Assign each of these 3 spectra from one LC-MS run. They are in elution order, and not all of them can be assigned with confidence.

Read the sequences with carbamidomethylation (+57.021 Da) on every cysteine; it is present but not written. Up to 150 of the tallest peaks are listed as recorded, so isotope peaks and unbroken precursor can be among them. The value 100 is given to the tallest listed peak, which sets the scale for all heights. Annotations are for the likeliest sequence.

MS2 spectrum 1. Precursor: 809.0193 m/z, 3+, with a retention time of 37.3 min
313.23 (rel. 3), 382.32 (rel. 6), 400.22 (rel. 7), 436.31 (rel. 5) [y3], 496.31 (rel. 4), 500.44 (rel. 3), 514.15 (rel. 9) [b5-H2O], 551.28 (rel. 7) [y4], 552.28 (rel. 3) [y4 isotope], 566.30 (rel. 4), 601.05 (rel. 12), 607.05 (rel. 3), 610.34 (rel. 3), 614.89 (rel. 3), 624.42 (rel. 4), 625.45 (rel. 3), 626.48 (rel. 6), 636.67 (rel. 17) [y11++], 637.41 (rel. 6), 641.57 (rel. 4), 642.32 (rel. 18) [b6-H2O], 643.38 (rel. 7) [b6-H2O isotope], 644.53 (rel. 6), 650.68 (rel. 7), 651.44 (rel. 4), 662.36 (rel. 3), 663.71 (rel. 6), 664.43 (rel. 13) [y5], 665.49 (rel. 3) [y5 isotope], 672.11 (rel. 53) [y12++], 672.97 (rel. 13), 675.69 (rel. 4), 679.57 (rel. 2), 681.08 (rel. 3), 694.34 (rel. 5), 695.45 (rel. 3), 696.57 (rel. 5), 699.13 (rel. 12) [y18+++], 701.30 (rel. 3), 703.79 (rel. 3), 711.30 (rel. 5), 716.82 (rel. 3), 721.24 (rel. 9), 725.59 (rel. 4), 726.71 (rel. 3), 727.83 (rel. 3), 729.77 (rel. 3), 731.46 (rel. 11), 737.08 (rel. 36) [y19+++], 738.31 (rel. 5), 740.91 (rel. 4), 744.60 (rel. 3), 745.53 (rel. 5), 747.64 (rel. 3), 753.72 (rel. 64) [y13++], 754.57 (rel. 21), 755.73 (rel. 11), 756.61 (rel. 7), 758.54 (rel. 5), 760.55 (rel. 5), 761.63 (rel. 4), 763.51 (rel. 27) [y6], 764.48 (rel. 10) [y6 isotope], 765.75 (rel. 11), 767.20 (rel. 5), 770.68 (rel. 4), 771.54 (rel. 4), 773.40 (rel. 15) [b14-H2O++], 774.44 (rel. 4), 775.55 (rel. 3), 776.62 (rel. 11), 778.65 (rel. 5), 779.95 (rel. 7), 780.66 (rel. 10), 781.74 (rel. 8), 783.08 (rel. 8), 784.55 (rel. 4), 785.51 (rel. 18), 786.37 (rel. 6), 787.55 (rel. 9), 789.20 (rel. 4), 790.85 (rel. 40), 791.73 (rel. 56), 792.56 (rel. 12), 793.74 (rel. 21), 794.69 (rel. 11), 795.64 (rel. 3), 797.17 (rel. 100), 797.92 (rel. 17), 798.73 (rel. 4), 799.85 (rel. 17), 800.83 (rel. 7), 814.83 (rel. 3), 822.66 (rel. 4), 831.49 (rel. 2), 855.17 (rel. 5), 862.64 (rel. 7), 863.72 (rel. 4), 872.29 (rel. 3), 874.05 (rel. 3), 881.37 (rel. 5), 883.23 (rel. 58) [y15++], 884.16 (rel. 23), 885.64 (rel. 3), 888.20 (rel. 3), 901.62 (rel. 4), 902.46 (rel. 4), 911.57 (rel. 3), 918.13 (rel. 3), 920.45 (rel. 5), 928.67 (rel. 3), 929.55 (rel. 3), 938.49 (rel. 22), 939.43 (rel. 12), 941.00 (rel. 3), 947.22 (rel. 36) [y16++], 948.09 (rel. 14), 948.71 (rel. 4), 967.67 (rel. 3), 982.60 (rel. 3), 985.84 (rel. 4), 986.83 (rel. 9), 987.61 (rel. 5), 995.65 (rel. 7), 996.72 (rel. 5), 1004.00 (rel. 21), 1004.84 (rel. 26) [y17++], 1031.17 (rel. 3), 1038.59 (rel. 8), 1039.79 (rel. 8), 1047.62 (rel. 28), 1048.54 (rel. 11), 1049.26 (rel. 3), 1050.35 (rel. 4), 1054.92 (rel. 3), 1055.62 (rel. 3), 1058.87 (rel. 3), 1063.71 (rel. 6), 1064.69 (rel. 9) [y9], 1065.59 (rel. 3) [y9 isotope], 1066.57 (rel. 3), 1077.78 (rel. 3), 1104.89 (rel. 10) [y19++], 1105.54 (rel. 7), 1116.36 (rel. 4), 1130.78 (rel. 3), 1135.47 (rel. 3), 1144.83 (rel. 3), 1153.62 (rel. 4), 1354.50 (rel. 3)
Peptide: ESNSNQCVYAAHN(+0.98)SVVIDECK
Estimated confidence: 65%
Lower-ranked matches: ESNSNQCVYAAHNSVVIDECK with an M+1 precursor (15%); another sequence or form (20%)

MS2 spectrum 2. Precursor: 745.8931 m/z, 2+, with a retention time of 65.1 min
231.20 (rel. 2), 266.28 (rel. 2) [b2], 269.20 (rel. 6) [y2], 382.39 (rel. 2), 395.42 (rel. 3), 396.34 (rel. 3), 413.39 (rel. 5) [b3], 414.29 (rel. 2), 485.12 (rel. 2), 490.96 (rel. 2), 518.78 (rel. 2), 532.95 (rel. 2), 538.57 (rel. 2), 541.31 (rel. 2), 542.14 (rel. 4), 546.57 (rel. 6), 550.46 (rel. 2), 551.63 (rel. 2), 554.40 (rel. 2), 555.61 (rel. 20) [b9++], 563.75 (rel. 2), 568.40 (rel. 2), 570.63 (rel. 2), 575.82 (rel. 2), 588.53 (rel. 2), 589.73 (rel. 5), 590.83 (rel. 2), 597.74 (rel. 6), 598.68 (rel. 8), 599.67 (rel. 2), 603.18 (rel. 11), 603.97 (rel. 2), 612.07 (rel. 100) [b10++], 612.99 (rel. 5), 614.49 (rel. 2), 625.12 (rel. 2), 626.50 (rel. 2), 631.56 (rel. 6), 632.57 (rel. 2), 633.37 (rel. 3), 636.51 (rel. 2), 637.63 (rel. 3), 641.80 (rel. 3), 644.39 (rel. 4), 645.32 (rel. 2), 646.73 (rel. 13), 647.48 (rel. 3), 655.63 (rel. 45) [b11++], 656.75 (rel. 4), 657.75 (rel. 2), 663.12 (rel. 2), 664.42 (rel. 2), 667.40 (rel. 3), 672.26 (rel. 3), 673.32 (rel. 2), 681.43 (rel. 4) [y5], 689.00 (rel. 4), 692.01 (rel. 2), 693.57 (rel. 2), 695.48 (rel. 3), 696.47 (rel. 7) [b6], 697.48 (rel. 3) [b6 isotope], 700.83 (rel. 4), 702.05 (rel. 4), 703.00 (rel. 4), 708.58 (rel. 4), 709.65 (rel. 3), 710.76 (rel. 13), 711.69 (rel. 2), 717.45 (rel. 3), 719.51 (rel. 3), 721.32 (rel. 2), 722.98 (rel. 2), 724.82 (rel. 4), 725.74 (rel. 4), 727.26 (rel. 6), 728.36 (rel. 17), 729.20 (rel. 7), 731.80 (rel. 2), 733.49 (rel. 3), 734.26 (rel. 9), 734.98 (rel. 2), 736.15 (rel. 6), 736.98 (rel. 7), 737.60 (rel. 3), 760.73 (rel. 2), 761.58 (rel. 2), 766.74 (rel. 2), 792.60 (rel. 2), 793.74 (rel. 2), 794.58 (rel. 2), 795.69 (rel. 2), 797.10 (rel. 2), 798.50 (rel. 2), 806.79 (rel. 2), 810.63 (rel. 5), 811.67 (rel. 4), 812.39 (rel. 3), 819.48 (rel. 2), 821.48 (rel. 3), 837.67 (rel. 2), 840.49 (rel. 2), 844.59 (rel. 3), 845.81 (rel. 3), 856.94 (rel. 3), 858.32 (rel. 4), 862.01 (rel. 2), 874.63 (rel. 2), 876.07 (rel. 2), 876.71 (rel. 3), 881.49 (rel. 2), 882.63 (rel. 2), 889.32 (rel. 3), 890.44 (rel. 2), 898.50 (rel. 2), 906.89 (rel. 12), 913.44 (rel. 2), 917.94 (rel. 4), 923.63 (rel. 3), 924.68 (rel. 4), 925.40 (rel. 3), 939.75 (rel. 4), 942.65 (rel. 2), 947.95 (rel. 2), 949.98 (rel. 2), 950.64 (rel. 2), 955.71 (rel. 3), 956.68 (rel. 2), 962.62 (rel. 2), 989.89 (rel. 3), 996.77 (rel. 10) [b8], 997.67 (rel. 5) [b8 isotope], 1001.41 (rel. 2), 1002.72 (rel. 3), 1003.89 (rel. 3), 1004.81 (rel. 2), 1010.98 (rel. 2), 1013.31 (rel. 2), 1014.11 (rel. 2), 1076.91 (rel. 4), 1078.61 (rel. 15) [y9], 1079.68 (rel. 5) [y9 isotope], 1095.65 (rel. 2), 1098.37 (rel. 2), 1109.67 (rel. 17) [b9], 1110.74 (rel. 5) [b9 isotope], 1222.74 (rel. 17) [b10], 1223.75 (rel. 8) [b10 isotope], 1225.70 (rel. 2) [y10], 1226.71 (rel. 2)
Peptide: KHFPSVNWLISY
Estimated confidence: 99%
Monoisotopic mass: 1489.7718 Da; Precursor error: -0.1 ppm; Protein match: V-type proton ATPase catalytic subunit A (Atp6v1a, P50516); Termini: one end was not made by the enzyme; Residues the ladder does not order: K1-H2, P4-V6

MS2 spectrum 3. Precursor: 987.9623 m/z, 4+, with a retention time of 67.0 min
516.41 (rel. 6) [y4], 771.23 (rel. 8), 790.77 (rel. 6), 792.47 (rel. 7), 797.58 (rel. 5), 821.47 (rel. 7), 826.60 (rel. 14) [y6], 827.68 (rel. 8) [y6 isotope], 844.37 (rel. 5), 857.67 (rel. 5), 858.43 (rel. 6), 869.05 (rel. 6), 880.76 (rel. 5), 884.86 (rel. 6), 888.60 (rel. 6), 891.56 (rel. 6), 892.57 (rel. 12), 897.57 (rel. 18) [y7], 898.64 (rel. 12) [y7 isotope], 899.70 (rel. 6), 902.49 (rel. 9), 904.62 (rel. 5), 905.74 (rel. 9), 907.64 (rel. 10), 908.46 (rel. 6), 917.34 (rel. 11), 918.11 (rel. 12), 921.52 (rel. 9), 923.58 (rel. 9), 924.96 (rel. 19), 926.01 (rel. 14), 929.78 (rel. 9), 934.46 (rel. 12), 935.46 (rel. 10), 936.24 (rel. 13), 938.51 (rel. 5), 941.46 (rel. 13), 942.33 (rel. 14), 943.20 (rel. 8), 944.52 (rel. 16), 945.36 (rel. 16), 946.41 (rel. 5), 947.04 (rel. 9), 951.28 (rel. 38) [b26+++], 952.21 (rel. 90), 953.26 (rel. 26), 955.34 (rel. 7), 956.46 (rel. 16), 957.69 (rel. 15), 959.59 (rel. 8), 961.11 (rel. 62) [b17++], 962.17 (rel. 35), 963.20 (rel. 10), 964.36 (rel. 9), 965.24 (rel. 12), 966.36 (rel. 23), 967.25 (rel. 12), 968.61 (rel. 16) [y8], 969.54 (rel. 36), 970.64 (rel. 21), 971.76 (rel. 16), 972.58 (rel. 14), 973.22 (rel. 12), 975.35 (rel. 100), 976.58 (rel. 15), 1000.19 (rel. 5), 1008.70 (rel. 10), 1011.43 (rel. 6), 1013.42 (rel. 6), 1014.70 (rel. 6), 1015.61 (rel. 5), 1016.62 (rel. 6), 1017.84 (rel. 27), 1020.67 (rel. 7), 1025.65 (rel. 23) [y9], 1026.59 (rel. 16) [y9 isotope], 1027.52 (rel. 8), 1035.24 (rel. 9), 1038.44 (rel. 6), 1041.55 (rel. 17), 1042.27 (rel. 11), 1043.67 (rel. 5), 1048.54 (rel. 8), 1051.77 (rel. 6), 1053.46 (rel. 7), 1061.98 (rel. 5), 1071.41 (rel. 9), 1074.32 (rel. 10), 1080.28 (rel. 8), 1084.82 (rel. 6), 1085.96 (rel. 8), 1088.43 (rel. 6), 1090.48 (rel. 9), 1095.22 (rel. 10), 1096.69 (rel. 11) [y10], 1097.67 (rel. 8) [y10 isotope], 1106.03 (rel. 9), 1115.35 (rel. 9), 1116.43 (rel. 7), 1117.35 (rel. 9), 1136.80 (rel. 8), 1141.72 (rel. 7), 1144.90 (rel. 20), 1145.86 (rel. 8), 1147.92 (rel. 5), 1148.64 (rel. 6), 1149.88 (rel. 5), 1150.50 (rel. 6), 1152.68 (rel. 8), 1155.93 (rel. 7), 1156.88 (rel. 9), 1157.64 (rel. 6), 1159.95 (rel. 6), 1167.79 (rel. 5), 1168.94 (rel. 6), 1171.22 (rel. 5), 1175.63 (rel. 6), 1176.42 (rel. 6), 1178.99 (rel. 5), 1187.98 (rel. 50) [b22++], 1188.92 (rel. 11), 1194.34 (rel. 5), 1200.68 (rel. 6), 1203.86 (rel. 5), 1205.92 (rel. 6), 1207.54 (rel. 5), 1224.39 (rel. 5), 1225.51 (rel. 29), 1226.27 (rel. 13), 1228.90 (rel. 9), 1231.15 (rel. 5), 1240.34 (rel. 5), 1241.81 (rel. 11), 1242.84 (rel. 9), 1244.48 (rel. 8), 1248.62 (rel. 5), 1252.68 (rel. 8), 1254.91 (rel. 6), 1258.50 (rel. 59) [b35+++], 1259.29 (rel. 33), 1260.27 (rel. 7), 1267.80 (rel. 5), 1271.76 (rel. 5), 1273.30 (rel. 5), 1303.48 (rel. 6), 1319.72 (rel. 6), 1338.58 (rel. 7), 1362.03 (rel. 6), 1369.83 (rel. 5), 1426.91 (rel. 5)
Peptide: IRDEDKESTFGYVHGVSGPVVTACDMAGAAM(+15.99)YELVR with an M+2 precursor
Estimated confidence: 98%
Monoisotopic mass: 3945.8336 Da; Protein match: V-type proton ATPase catalytic subunit A (Atp6v1a, P50516); Residues the ladder does not order: I1-S17, G18-T22, A23-M26, M31-Y32, E33-V35

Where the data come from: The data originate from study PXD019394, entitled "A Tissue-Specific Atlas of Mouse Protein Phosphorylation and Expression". Species of origin: Mus musculus. Sample details: run type: fraction series; material: brain; extract: whole proteome, in-gel tryptic digest; fraction: 6. The digestion used trypsin. Precursors were fragmented using CID; instrument: LTQ Orbitrap. MS2 resolution: low (0.5 m/z tolerance).